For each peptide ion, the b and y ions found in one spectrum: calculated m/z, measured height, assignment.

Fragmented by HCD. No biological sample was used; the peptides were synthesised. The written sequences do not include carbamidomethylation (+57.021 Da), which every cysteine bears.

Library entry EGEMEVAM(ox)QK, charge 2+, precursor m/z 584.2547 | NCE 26
147.113[70] [y1]; 187.071[80] [b2]; 275.171[100] [y2]; 316.114[270] [b3]; 422.207[300] [y3]; 426.701[150] [y7++]; 447.154[50] [b4]; 491.223[20] [y8++]; 493.244[999] [y4]; 519.733[30] [y9++]
576.197[80] [b5]; 592.312[889] [y5]; 675.265[70] [b6]; 721.355[709] [y6]; 746.303[30] [b7]; 852.395[430] [y7]; 893.338[20] [b8]; 981.438[60] [y8]; 1021.396[10] [b9]; 1038.459[40] [y9]

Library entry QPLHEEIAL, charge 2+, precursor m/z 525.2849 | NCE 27
132.102[814] [y1]; 203.139[999] [y2]; 316.223[49] [y3]; 356.187[12] [y6++]; 367.677[74] [b6++]; 424.219[160] [b7++]; 459.738[123] [b8++]; 605.304[12] [b5]; 711.367[12] [y6]; 734.347[185] [b6]
847.431[271] [b7]; 918.468[197] [b8]; 921.504[12] [y8]

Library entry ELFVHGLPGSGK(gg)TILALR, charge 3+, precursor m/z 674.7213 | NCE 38
175.119[290] [y1]; 243.134[270] [b2]; 288.203[80] [y2]; 359.240[270] [y3]; 390.202[160] [b3]; 464.801[20] [y7++]; 472.324[490] [y4]; 585.408[410] [y5]; 613.864[200] [y11++]; 626.330[90] [b5]
670.406[30] [y12++]; 683.351[270] [b6]; 686.456[999] [y6]; 767.447[50] [y14++]; 796.435[330] [b7]; 928.594[70] [y7]; 950.509[30] [b9]; 985.615[90] [y8]; 1072.647[40] [y9]; 1129.669[130] [y10]
1226.722[270] [y11]; 1396.827[70] [y13]

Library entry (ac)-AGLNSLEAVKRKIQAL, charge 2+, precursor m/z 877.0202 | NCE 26
284.160[110] [b3]; 331.198[50] [y3]; 398.203[70] [b4]; 444.282[60] [y4]; 485.235[130] [b5]; 572.377[50] [y5]; 598.320[60] [b6]; 634.906[60] [y11++]; 655.383[80] [b12++]; 678.422[100] [y12++]
711.925[380] [b13++]; 728.478[220] [y6]; 735.444[190] [y13++]; 775.954[659] [b14++]; 791.986[70] [y14++]; 798.399[140] [b8]; 811.473[999] [b15++]; 820.496[420] [y15++]; 856.573[210] [y7]; 955.641[100] [y8]
1026.678[250] [y9]; 1155.721[210] [y10]; 1181.664[80] [b11]; 1422.843[100] [b13]

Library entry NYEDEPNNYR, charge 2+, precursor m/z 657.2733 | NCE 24
175.119[40] [y1]; 278.114[539] [b2]; 332.164[40] [y5++]; 338.182[70] [y2]; 407.156[280] [b3]; 452.225[30] [y3]; 518.720[20] [y8++]; 522.183[120] [b4]; 566.268[40] [y4]; 600.252[130] [y9++]
651.226[160] [b5]; 663.321[999] [y5]; 792.363[260] [y6]; 907.390[689] [y7]; 1036.433[979] [y8]